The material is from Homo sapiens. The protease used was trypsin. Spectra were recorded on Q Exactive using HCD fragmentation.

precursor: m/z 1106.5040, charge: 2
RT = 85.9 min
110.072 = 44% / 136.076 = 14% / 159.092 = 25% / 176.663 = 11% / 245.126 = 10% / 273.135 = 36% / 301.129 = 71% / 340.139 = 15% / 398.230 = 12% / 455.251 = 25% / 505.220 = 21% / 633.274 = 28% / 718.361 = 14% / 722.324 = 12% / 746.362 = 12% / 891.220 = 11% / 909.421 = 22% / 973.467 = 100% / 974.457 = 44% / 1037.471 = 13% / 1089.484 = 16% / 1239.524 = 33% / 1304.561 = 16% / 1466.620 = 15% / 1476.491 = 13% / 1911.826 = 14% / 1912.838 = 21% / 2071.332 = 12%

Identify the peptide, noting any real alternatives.
1) HYGFQLYQSDPSGNYGGWK[Label:13C(6)15N(2)] - very strong

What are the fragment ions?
{"immonium H": 110.072, "immonium Y": 136.076, "immonium W": 159.092, "a2": 273.135, "b2": 301.129, "b3-H2O": 340.139, "y3": 398.230, "y4": 455.251, "b4": 505.220, "b5": 633.274, "b6": 746.362, "b7": 909.421, "y9": 973.467, "b8": 1037.471, "b10": 1239.524, "y13": 1466.620}

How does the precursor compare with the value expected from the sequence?
m/z calculated: 1106.5023. Resulting error: +1.5 ppm.

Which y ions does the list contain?
y3, y4, y9 and y13.

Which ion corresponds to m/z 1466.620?
You are looking at y13 at m/z 1466.620, which corresponds to the last 13 residues (YQSDPSGNYGGWK), charge 1+.